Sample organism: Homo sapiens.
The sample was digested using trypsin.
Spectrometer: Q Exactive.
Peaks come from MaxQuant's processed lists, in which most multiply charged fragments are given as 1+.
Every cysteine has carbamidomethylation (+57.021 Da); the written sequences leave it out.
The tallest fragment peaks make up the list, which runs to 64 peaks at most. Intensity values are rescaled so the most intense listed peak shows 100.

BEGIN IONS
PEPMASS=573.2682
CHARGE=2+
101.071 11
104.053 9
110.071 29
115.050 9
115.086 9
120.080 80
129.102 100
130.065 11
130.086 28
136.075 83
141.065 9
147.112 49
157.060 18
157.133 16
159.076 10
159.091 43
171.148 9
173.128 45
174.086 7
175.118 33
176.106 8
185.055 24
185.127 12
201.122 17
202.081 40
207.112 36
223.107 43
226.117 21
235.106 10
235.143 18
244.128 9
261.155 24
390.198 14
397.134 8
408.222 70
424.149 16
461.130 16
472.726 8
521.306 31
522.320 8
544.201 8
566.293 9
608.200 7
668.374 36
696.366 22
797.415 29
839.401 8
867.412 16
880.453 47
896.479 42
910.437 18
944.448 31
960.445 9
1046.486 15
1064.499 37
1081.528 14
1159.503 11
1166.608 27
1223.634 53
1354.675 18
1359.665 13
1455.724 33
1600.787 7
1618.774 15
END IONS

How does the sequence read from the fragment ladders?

The precursor appears at m/z 573.2682 with charge 2+; its neutral mass is 1144.522 Da.

In the y series, reading runs from the C-terminus and begins at water plus a proton (19.018):
y1 147.112: +128.094 = K
y2 261.155: +114.043 = N
y3 408.222: +147.067 = F
y4 521.306: +113.084 = L/I
y5 668.374: +147.068 = F
y6 797.415: +129.041 = E
y7 944.448: +147.033 = M(+15.99)
What remains between the final y ion and the whole peptide (MH+)? 201.08 = maybe N + S; order not shown

These steps get as far as {201.08}M[Oxidation]EFLFNK, leaving the gaps open. Any L could be I.

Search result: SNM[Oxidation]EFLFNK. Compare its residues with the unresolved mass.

The gap of 201.08 is SN, calculated 201.075.
The whole peptide comes to 1144.522 Da, against 1144.522 measured.

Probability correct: 0.99
Peak identities: 147.112 is y1 +K | 261.155 is y2 +N | 408.222 is y3 +F | 521.306 is y4 +L | 668.374 is y5 +F | 797.415 is y6 +E | 944.448 is y7 +M[Oxidation] | 472.726 is y7++ | 202.081 is b2 +SN | 129.102 is y1-H2O | 130.086 is y1-NH3 | 244.128 is y2-NH3 | 880.453 is y7-CH4SO | 185.055 is b2-NH3 | 461.130 is b4-NH3 | 608.200 is b5-NH3 | 174.086 is a2 | 390.198 is int. EFL | 424.149 is int. M[Oxidation]EF | 104.053 is Imm-M | 120.080 is Imm-F